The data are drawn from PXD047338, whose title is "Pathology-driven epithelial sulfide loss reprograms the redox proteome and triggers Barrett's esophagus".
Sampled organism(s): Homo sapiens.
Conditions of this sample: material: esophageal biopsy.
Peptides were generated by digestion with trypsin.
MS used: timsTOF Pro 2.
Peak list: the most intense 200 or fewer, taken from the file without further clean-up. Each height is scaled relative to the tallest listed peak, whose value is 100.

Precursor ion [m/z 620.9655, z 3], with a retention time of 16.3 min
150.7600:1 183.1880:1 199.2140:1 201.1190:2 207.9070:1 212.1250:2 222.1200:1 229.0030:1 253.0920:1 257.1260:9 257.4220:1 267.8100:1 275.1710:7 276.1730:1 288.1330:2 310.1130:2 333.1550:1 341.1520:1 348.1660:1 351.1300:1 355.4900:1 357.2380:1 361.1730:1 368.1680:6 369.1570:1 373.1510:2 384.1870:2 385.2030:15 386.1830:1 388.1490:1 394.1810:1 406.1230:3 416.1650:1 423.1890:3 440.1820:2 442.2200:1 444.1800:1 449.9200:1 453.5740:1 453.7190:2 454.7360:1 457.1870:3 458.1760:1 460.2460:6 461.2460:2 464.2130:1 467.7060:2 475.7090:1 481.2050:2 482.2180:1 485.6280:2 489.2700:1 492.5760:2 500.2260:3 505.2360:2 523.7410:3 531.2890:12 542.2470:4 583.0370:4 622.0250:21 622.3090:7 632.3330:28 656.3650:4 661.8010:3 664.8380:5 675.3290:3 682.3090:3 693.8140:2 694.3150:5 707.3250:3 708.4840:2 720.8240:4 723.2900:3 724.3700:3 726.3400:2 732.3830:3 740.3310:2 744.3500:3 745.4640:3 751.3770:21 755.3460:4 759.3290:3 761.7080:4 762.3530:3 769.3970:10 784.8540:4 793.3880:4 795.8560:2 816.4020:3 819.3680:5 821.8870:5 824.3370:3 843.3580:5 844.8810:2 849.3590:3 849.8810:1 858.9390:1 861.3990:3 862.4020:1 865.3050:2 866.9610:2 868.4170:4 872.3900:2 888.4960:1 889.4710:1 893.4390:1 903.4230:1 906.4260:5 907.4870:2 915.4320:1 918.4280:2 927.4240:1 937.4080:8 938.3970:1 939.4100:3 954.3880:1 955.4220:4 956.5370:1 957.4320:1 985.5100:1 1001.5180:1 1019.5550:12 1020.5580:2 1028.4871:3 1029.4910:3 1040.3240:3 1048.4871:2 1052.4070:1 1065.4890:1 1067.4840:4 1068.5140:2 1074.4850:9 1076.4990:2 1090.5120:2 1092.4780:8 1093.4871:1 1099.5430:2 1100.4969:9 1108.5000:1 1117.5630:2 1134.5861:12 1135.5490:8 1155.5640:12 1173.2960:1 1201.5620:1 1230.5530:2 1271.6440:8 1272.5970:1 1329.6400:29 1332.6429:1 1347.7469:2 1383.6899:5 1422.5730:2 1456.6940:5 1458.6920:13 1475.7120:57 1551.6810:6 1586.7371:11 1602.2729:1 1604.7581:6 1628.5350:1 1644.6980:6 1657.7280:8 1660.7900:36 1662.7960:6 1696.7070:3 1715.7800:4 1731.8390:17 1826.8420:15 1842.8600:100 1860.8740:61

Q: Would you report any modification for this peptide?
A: Negative.

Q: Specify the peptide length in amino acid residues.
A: Residue count: 18.

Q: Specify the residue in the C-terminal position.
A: Residue: lysine (K).

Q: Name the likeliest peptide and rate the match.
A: EAGQFGHDIHHTAGQAGK
Estimated confidence: 99%

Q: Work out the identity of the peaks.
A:
y3	275.1710
y5	460.2460
y6	531.2890
y7	632.3330
y8	769.3970
y8^2	385.2030
y10	1019.5550
y11	1134.5861
y12	1271.6440
y13^2	664.8380
y14	1475.7120
y16	1660.7900
y17	1731.8390
b9	955.4220
b10	1092.4780
b15	1586.7371
b16	1657.7280
y5-17^2	222.1200
y8-18	751.3770
y10-18	1001.5180
y14-17	1458.6920
y15-18^2	793.3880
y16-18^2	821.8870
b8-18	824.3370
b9-18	937.4080
b9-17	938.3970
b10-18	1074.4850
b14-18^2	720.8240
b15-18^2	784.8540
b17-17^2	849.3590
prec	1860.8740
internal HD	253.0920
internal AGQ	257.1260
internal GHD	310.1130
internal GQF	333.1550
internal FGHD	457.1870
y3+i	276.1730
y5+i	461.2460
y10+i	1020.5580
b10+i	1093.4871